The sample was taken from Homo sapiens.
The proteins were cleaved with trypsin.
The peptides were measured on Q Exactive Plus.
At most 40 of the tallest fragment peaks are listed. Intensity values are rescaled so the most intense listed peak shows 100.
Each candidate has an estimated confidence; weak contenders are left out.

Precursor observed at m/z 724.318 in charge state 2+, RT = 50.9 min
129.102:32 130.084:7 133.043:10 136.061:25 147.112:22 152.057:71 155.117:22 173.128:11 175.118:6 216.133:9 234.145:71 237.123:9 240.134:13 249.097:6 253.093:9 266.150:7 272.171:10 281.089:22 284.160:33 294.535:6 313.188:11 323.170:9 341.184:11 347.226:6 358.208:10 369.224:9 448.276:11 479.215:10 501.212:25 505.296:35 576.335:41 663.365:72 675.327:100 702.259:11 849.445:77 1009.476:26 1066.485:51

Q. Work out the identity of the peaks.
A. y1-H2O (129.102), y1-NH3 (130.084), imm C(cam) (133.043), y1 (147.112), y2-H2O (216.133), y2 (234.145), a2 (253.093), b2 (281.089), b3-H3PO4 (284.160), b4-H3PO4 (341.184), y3 (347.226), y4 (448.276), b5-H3PO4 (501.212), y5 (505.296), y6 (576.335), y7 (663.365), p-H3PO4++ (675.327), y8 (849.445), y9 (1009.476)

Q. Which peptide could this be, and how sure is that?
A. S(ph)LTGC(cam)WSAGTISK, probability 98%